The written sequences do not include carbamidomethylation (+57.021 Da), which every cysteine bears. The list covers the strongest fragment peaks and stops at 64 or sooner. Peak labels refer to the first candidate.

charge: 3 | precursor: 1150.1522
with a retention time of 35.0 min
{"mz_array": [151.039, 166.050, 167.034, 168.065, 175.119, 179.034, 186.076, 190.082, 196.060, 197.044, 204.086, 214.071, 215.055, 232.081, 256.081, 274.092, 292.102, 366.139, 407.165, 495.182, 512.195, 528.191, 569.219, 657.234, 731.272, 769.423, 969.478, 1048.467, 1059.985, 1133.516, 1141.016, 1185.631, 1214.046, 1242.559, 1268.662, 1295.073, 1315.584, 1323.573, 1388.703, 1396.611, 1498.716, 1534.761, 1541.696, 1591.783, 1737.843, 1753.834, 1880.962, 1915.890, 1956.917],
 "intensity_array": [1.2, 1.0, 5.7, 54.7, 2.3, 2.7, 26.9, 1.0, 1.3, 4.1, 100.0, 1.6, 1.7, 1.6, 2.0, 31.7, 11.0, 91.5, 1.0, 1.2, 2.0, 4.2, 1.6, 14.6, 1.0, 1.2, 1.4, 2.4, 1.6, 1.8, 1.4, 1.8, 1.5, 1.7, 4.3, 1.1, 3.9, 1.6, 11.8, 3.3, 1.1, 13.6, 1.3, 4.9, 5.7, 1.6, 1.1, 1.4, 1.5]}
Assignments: none made
Likeliest peptide: none found
Precursor neutral mass: 3447.435 Da

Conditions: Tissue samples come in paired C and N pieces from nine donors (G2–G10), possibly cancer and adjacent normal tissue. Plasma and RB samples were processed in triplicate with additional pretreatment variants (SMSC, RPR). The digestion used trypsin. The fragmentation method was HCD.